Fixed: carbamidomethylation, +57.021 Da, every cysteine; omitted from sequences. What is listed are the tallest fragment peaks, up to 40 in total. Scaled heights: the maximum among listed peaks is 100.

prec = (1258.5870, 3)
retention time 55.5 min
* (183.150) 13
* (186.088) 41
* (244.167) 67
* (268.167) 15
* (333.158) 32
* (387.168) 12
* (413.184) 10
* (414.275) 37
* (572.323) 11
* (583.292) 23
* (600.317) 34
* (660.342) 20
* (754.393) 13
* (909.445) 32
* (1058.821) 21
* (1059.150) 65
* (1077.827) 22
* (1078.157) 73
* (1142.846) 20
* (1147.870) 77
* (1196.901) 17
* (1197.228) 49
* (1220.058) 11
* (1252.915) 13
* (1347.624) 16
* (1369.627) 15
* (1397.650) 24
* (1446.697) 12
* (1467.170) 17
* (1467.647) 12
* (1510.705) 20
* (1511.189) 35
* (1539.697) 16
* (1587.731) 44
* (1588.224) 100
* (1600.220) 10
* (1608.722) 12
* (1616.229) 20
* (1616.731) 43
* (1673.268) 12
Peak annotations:
244.167  y2 +PK
414.275  y4 +GL
660.342  y6 +MD
1347.624  y14
1446.697  y15 +V
909.445  y18++ +PHH
1587.731  y32++
1616.229  y33++ +G
1147.870  y35+++ +PL
186.088  b2 +AN
333.158  b3 +F
600.317  b6 +PLG
754.393  b8 +PG
413.184  b4-NH3
583.292  b6-NH3
1608.722  b17-NH3
572.323  a6
1252.915  precursor-NH3+++
268.167  int. PLG
1588.224  y32++ M+1
1616.731  y33++ M+1
Peptide call: ANFPLGPGPEGPMAAMSAMEPHHVNGSLGSGDMDGLPK
ID confidence: 0.90
Precursor error: +7.6 ppm
Intensity explained: 59%
Backbone bonds with an ion: 11 of 37
Protein match: Single-stranded DNA-binding protein 4 (SSBP4, Q9BWG4)
Observed mass: 3772.739 Da

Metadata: Organism: Homo sapiens. Digested with trypsin. The technique used to fragment the peptides was HCD.